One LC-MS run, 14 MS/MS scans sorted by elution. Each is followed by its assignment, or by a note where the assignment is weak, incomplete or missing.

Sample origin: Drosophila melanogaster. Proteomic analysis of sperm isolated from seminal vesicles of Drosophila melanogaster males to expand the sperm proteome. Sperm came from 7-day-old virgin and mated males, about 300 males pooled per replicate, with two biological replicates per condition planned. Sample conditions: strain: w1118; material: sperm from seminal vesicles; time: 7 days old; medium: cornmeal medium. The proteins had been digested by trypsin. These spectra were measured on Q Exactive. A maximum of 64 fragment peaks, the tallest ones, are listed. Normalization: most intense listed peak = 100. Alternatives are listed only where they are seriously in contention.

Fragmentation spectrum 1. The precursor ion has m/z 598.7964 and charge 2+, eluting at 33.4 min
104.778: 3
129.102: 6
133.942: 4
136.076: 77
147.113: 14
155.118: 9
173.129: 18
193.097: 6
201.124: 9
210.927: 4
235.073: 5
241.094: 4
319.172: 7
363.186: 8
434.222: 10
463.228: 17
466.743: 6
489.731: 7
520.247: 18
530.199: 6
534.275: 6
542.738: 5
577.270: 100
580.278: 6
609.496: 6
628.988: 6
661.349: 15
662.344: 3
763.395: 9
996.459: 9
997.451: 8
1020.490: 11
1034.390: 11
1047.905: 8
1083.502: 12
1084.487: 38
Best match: ISSM(ox)TNLASEK
Confidence: 0.99
Other contenders: nothing close
Share of listed intensity explained: 22% | Bonds covered: 6 of 10 | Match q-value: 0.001 | Species: Drosophila melanogaster
Matched peaks:
* 129.102 = y1-H2O+
* 147.113 = y1+
* 173.129 = a2+
* 201.124 = b2+
* 363.186 = y3+
* 434.222 = y4+
* 489.731 = y9-H2O++
* 661.349 = y6+
* 996.459 = y9+
* 1083.502 = y10+

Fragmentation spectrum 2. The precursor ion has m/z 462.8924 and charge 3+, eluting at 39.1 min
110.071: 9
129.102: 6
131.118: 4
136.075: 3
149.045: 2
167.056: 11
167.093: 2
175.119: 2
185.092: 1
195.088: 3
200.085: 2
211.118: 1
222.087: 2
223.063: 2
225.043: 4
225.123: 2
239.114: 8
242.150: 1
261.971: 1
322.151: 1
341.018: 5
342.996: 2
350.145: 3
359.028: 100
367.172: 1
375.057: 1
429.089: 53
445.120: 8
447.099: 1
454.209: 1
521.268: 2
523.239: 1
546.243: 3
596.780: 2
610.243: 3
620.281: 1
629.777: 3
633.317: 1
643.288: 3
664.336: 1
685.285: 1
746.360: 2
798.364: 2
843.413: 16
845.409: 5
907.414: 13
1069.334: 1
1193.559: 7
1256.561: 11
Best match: LQTHPSIM(ox)QC(cam)R
Confidence: 0.90
Other contenders: nothing close
Share of listed intensity explained: 17% | Bonds covered: 5 of 10 | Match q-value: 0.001 | Species: Drosophila melanogaster
Matched peaks:
* 110.071 = Imm-H
* 175.119 = y1+
* 225.123 = b2-NH3+
* 242.150 = b2+
* 454.209 = y7++
* 546.243 = y4-CH4SO+
* 610.243 = y4+
* 664.336 = b6+
* 746.360 = y6-CH4SO+
* 843.413 = y7-CH4SO+
* 907.414 = y7+

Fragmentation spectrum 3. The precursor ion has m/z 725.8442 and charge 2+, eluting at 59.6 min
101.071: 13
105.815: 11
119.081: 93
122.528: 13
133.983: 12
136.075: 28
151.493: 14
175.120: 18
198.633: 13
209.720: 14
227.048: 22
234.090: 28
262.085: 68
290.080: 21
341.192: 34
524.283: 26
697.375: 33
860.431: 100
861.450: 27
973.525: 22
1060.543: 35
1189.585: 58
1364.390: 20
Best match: TC(cam)ESIYLGWGHK
Confidence: 0.99
Other contenders: nothing close
Share of listed intensity explained: 59% | Bonds covered: 6 of 11 | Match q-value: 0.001
Matched peaks:
* 136.075 = Imm-Y
* 234.090 = a2+
* 262.085 = b2+
* 290.080 = int C(cam)E
* 341.192 = y3+
* 697.375 = y6+
* 860.431 = y7+
* 973.525 = y8+
* 1060.543 = y9+
* 1189.585 = y10+

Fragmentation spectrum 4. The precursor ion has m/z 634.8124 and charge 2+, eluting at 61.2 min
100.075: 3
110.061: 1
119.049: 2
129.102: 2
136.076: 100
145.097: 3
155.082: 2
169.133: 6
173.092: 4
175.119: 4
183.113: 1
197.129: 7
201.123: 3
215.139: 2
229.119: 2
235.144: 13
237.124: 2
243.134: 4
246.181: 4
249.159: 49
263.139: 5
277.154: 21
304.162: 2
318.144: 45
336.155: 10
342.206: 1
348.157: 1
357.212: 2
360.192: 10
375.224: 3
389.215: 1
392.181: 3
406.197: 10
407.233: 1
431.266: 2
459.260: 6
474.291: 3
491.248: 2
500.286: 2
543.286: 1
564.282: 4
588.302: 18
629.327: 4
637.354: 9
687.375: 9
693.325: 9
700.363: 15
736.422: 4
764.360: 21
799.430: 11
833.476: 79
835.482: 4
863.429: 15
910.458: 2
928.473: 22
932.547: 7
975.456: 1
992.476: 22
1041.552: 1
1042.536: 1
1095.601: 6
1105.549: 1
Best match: YLEVAEM(ox)LER
Confidence: 0.99
Other contenders: nothing close
Share of listed intensity explained: 53% | Bonds covered: 8 of 9 | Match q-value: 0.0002 | Species: Drosophila melanogaster
Matched peaks:
* 136.076 = Imm-Y
* 175.119 = y1+
* 201.123 = int EV-CO
* 215.139 = int LE-CO
* 229.119 = int EV
* 243.134 = int LE
* 249.159 = a2+
* 277.154 = b2+
* 304.162 = y2+
* 406.197 = b3+
* 500.286 = y4-CH4SO+
* 564.282 = y4+
* 629.327 = y5-CH4SO+
* 693.325 = y5+
* 700.363 = y6-CH4SO+
* 764.360 = y6+
* 799.430 = y7-CH4SO+
* 863.429 = y7+
* 928.473 = y8-CH4SO+
* 992.476 = y8+
* 1041.552 = y9-CH4SO+
* 1105.549 = y9+
Likely co-fragmented peptide: ATYVPVYVEVK (2+), giving b2+ 173.092, y2+ 246.181, b3+ 336.155, y3+ 375.224, y4+ 474.291, y5+ 637.354, y6+ 736.422, y7+ 833.476, y8+ 932.547

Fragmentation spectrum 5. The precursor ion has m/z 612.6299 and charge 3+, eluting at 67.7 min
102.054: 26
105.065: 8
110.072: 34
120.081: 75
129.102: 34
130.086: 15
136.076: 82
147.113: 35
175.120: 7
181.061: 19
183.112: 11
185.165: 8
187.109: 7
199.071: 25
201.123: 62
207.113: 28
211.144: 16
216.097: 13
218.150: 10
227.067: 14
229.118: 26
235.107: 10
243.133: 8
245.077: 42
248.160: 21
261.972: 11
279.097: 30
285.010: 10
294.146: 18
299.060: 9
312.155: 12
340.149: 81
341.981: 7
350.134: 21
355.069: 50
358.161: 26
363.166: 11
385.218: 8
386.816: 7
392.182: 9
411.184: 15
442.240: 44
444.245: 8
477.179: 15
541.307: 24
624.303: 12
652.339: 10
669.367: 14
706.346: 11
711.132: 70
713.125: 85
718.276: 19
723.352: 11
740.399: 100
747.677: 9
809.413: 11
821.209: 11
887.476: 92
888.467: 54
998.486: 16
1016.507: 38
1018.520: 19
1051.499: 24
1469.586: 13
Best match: EDLAYDLEFAQVGHTK
Confidence: 0.99
Other contenders: nothing close
Share of listed intensity explained: 62% | Bonds covered: 11 of 15 | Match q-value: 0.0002 | Species: Drosophila melanogaster
Matched peaks:
* 102.054 = a1+
* 110.072 = Imm-H
* 120.081 = Imm-F
* 129.102 = y1-H2O+
* 130.086 = y1-NH3+
* 136.076 = Imm-Y
* 147.113 = y1+
* 201.123 = int DL-CO
* 207.113 = int AY-CO
* 227.067 = b2-H2O+
* 229.118 = int DL
* 235.107 = int AY
* 243.133 = int LE
* 245.077 = b2+
* 248.160 = y2+
* 279.097 = int YD
* 340.149 = b3-H2O+
* 350.134 = int AYD
* 358.161 = b3+
* 385.218 = y3+
* 392.182 = int YDL
* 411.184 = b4-H2O+
* 442.240 = y4+
* 444.245 = y8++
* 541.307 = y5+
* 652.339 = y6-NH3+
* 669.367 = y6+
* 740.399 = y7+
* 887.476 = y8+
* 1016.507 = y9+

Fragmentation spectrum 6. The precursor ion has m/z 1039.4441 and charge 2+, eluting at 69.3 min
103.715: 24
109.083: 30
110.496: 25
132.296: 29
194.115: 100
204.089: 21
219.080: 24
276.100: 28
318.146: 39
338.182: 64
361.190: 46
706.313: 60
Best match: AM(ox)GLLC(cam)VVTNC(cam)GEGM(ox)DYR
Confidence: 0.60
Other contenders: nothing close
Matched peaks:
* 219.080 = b2+
* 276.100 = b3+
* 318.146 = int M(ox)GL
* 338.182 = y2+

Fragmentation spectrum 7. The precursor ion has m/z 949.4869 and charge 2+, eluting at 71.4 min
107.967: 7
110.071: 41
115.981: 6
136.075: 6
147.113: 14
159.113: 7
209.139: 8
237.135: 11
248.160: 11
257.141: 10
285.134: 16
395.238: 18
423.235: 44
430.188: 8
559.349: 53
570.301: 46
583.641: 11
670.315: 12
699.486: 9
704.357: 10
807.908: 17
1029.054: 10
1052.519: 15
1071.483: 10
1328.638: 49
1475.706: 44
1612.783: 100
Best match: SVVHFYIDNYTPTLTK
Confidence: 0.90
Other contenders: nothing close
Share of listed intensity explained: 69% | Bonds covered: 7 of 15 | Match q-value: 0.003 | Species: Drosophila melanogaster
Matched peaks:
* 110.071 = Imm-H
* 136.075 = Imm-Y
* 147.113 = y1+
* 159.113 = a2+
* 209.139 = int VH-CO
* 237.135 = int VH
* 248.160 = y2+
* 257.141 = int HF-CO
* 285.134 = int HF
* 395.238 = a4+
* 423.235 = b4+
* 559.349 = y5+
* 570.301 = b5+
* 670.315 = b11++
* 1052.519 = y9+
* 1612.783 = y13+

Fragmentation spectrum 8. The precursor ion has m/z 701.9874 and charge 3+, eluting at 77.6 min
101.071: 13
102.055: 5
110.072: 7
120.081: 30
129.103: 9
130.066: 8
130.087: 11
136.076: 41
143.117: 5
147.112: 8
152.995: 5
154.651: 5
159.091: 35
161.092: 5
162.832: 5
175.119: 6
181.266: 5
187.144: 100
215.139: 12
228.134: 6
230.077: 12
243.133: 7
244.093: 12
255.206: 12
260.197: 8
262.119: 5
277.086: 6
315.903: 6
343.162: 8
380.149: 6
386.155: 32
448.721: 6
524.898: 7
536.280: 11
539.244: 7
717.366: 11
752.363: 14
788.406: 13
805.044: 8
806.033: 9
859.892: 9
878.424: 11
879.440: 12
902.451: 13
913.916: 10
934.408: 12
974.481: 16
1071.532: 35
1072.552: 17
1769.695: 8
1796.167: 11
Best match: TITDYYEM(ox)PWADVNIEK
Confidence: 0.90
Other contenders: nothing close
Share of listed intensity explained: 46% | Bonds covered: 6 of 16 | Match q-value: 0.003 | Species: Drosophila melanogaster
Matched peaks:
* 102.055 = Imm-E
* 130.066 = y2-NH3++
* 130.087 = y1-NH3+
* 136.076 = Imm-Y
* 147.112 = y1+
* 159.091 = Imm-W
* 187.144 = a2+
* 215.139 = b2+
* 243.133 = y4-H2O++
* 536.280 = y9++
* 717.366 = y6+
* 788.406 = y7+
* 974.481 = y8+
* 1071.532 = y9+

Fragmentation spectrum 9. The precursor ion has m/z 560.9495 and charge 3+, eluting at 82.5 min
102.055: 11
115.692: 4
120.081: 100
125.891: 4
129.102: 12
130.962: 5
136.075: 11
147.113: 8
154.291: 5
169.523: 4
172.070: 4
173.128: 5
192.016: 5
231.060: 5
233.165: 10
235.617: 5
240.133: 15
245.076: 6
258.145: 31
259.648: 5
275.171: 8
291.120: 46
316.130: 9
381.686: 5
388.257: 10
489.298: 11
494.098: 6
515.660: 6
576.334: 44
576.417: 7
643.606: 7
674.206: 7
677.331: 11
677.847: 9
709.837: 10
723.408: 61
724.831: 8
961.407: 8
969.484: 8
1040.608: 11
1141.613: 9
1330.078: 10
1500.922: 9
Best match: GSLLDDDELFSTLQK
Confidence: 0.99
Other contenders: nothing close
Share of listed intensity explained: 56% | Bonds covered: 7 of 14 | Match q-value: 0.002
Matched peaks:
* 102.055 = Imm-E
* 120.081 = Imm-F
* 129.102 = y1-H2O+
* 147.113 = y1+
* 231.060 = int DD
* 240.133 = b3-H2O+
* 245.076 = int DE
* 258.145 = b3+
* 275.171 = y2+
* 388.257 = y3+
* 489.298 = y4+
* 576.334 = y5+
* 723.408 = y6+

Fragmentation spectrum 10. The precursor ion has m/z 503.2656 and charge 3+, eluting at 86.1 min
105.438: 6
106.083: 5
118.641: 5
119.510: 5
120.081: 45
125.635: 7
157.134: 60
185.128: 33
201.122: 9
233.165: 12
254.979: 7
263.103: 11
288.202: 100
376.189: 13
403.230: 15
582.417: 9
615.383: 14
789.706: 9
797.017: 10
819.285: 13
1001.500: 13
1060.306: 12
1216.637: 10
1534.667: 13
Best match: AILFDADM(ox)LVDLR
Confidence: 0.90
Other contenders: nothing close
Share of listed intensity explained: 67% | Bonds covered: 4 of 12 | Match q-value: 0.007 | Species: Drosophila melanogaster
Matched peaks:
* 120.081 = Imm-F
* 157.134 = a2+
* 185.128 = b2+
* 263.103 = int FD
* 288.202 = y2+
* 376.189 = int LFD
* 403.230 = y3+
* 615.383 = y5+

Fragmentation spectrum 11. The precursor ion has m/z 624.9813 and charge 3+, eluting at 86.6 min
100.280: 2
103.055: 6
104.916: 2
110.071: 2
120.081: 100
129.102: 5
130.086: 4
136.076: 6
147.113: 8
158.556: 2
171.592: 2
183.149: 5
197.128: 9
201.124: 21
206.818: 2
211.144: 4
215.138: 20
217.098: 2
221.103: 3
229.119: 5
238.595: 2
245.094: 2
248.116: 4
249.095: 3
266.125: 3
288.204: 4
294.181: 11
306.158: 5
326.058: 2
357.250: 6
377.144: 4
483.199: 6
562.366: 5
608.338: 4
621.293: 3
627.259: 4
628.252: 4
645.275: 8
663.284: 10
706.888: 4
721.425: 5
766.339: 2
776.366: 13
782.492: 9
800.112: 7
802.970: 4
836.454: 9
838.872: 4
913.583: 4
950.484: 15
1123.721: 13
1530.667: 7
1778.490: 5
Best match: QHFSYIFNDLNTVFK
Confidence: 0.99
Other contenders: nothing close
Share of listed intensity explained: 63% | Bonds covered: 10 of 14 | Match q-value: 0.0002 | Species: Drosophila melanogaster
Matched peaks:
* 110.071 = Imm-H
* 120.081 = Imm-F
* 129.102 = y1-H2O+
* 130.086 = y1-NH3+
* 136.076 = Imm-Y
* 147.113 = y1+
* 197.128 = y3++
* 201.124 = int TV
* 229.119 = int DL
* 248.116 = b2-H2O+
* 249.095 = b2-NH3+
* 266.125 = b2+
* 294.181 = y2+
* 377.144 = int FND
* 483.199 = b4-NH3+
* 608.338 = y5+
* 645.275 = b5-H2O+
* 663.284 = b5+
* 721.425 = y6+
* 776.366 = b6+
* 836.454 = y7+
* 950.484 = y8+

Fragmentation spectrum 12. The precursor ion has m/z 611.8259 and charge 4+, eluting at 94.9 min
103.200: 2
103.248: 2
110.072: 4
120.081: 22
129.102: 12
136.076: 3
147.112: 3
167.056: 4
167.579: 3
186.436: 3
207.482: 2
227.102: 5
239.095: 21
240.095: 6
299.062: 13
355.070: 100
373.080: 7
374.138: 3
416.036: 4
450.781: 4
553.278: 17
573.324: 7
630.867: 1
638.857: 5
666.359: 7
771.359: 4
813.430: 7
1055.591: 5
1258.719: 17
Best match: NKKPHLNVVDLPEM(ox)FLMGAFK
Confidence: 0.90
Other contenders: nothing close
Share of listed intensity explained: 34% | Bonds covered: 6 of 20 | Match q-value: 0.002 | Species: Drosophila melanogaster
Matched peaks:
* 110.072 = Imm-H
* 120.081 = Imm-F
* 129.102 = y1-H2O+
* 147.112 = y1+
* 374.138 = int PEM(ox)
* 553.278 = y5+
* 573.324 = b10++
* 666.359 = y6+
* 813.430 = y7+
* 1258.719 = b11+

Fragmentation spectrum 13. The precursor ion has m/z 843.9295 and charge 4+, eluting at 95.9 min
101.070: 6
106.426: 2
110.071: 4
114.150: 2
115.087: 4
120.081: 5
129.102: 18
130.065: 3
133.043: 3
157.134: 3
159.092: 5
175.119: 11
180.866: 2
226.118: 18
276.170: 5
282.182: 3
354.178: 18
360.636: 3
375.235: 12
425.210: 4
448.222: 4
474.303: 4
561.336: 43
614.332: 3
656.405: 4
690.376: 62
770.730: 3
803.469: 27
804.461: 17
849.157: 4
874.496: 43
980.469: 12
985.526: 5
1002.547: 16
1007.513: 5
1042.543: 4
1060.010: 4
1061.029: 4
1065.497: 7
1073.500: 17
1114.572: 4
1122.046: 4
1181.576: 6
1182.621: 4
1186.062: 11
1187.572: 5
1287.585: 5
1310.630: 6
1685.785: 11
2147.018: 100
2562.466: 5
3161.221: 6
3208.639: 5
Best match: KFPALVNC(cam)TTIDWFHEWPQQALESVSLR
Confidence: 0.90
Other contenders: nothing close
Share of listed intensity explained: 59% | Bonds covered: 13 of 27 | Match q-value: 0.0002 | Species: Drosophila melanogaster
Matched peaks:
* 101.070 = Imm-Q
* 110.071 = Imm-H
* 120.081 = Imm-F
* 133.043 = Imm-C(cam)
* 159.092 = Imm-W
* 175.119 = y1+
* 226.118 = int PQ
* 276.170 = b2+
* 282.182 = int PAL
* 354.178 = int PQQ
* 375.235 = y3+
* 425.210 = int PQQA
* 474.303 = y4+
* 561.336 = y5+
* 614.332 = y11++
* 656.405 = b6+
* 690.376 = y6+
* 803.469 = y7+
* 874.496 = y8+
* 980.469 = b16++
* 985.526 = y9-NH3+
* 1002.547 = y9+
* 1073.500 = b17++
* 1114.572 = b10-H2O+
* 1122.046 = b18++
* 1186.062 = b19++

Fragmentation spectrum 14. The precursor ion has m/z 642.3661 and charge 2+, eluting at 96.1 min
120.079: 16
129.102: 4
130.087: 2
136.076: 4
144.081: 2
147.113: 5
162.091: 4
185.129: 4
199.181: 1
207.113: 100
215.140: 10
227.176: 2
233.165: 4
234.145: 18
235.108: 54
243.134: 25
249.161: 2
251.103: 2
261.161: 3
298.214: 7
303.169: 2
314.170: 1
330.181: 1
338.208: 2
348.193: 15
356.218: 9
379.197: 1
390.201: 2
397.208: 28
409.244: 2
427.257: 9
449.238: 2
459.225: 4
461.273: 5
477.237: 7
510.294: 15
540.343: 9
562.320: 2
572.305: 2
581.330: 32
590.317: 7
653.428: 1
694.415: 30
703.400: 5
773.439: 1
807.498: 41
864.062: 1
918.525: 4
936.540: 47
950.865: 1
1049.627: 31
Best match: SFLELIALYSK
Confidence: 0.99
Other contenders: nothing close
Share of listed intensity explained: 95% | Bonds covered: 9 of 10 | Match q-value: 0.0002 | Species: Drosophila melanogaster
Matched peaks:
* 120.079 = Imm-F
* 129.102 = y1-H2O+
* 130.087 = y1-NH3+
* 136.076 = Imm-Y
* 147.113 = y1+
* 185.129 = int IA
* 199.181 = int LI-CO
* 207.113 = a2+
* 215.140 = int LE-CO
* 227.176 = int LI
* 233.165 = int FL-CO
* 234.145 = y2+
* 235.108 = b2+
* 243.134 = int LE
* 251.103 = int YS
* 261.161 = int FL
* 298.214 = int LIA
* 330.181 = b3-H2O+
* 338.208 = int LEL-H2O
* 348.193 = b3+
* 356.218 = int LEL
* 379.197 = y3-H2O+
* 390.201 = int FLE
* 397.208 = y3+
* 427.257 = int ELIA
* 449.238 = a4+
* 459.225 = b4-H2O+
* 461.273 = int IALY
* 477.237 = b4+
* 510.294 = y4+
* 572.305 = b5-H2O+
* 581.330 = y5+
* 590.317 = b5+
* 694.415 = y6+
* 703.400 = b6+
* 807.498 = y7+
* 918.525 = y8-H2O+
* 936.540 = y8+
* 1049.627 = y9+